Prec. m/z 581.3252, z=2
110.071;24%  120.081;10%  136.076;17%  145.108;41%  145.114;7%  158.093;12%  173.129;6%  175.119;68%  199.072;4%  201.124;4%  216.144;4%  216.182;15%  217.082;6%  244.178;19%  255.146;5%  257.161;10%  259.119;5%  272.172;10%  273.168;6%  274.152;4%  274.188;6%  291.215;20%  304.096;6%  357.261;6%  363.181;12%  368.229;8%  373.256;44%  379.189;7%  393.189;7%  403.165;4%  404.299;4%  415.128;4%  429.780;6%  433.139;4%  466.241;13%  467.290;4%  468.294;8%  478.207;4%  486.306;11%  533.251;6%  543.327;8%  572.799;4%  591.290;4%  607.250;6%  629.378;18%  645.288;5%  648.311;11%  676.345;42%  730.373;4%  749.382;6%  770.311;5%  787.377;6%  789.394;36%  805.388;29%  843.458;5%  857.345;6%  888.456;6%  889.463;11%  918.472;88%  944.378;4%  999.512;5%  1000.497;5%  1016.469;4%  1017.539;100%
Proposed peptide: [+144.1021]-VLEGMDVVR
Assignment confidence: 99%
Molecular formula: C47[13C]3H88N13[15N]O15S
Theoretical neutral mass: 1160.6345 Da
Error: +1.1 ppm
Explained intensity: 53%
Backbone bonds with an ion: 7 of 8
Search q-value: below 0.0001
From protein: Peptidyl-prolyl cis-trans isomerase B (Ppib, P24369)
Protein positions: 172-180
Neutral mass: 1160.636 Da
Order taken from the database: M5-D6
Marked peaks:
110.071;24%(?)  120.081;10%(?)  136.076;17%(?)  145.108;41%(cleaved tag)  145.114;7%(?)  158.093;12%(y1-NH3)  173.129;6%(?)  175.119;68%(y1)  199.072;4%(?)  201.124;4%(?)  216.144;4%(?)  216.182;15%(a1)  217.082;6%(?)  244.178;19%(b1)  255.146;5%(?)  257.161;10%(y2-NH3)  259.119;5%(?)  272.172;10%(?)  273.168;6%(?)  274.152;4%(?)  274.188;6%(y2)  291.215;20%(?)  304.096;6%(internal GMD)  357.261;6%(b2)  363.181;12%(?)  368.229;8%(?)  373.256;44%(y3)  379.189;7%(?)  393.189;7%(?)  403.165;4%(internal GMDV)  404.299;4%(?)  415.128;4%(?)  429.780;6%(?)  433.139;4%(internal EGMD)  466.241;13%(?)  467.290;4%(?)  468.294;8%(b3-H2O)  478.207;4%(?)  486.306;11%(b3)  533.251;6%(?)  543.327;8%(b4)  572.799;4%(?)  591.290;4%(?)  607.250;6%(?)  629.378;18%(?)  645.288;5%(?)  648.311;11%(?)  676.345;42%(y6)  730.373;4%(?)  749.382;6%(?)  770.311;5%(?)  787.377;6%(y7-H2O)  789.394;36%(b6)  805.388;29%(y7)  843.458;5%(?)  857.345;6%(?)  888.456;6%(b7)  889.463;11%(?)  918.472;88%(y8)  944.378;4%(?)  999.512;5%(?)  1000.497;5%(?)  1016.469;4%(?)  1017.539;100%(?)

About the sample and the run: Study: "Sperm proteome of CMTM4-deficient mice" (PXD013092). Taxon: Mus musculus. Experimental condition: material: sperm; itraq mix: Cmtm4 knockout and wild type. The digestion used trypsin. Instrument | Q Exactive.